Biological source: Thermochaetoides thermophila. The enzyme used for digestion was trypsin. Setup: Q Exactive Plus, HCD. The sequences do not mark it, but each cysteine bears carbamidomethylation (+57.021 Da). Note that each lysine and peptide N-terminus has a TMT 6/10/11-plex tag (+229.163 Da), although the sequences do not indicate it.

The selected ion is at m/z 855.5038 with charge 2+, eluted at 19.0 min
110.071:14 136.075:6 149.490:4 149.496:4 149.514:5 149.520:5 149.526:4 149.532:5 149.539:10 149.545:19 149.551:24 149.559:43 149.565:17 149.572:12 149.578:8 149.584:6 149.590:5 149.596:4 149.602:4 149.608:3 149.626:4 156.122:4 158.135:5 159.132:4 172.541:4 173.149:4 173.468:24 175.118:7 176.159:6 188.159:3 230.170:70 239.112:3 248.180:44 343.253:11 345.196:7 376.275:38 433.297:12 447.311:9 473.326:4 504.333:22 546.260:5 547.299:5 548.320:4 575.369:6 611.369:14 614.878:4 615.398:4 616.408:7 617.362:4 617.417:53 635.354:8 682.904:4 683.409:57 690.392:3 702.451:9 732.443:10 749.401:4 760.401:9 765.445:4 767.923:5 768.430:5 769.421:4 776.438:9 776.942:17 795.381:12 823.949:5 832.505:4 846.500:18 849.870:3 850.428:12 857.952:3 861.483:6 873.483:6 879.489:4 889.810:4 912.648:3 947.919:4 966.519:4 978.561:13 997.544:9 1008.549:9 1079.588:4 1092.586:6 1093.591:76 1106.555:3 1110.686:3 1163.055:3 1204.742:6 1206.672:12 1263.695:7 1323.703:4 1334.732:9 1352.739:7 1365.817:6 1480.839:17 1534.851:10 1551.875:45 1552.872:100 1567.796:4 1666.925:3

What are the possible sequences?
DKFEN[Deamidated]LGAK, high, 99%

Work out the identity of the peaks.
y1 376.275, y2 447.311, y3 504.333, y4 617.417, y5 732.443, y6 861.483, y7 1008.549, y8 1365.817, y8^2 683.409, b1 345.196, b2 702.451, b4 978.561, b5 1093.591, b5^2 547.299, b6 1206.672, b7 1263.695, b8 1334.732, precursor-18^2 846.500, KFEN[Deamidated] internal 749.401, tag ion 230.170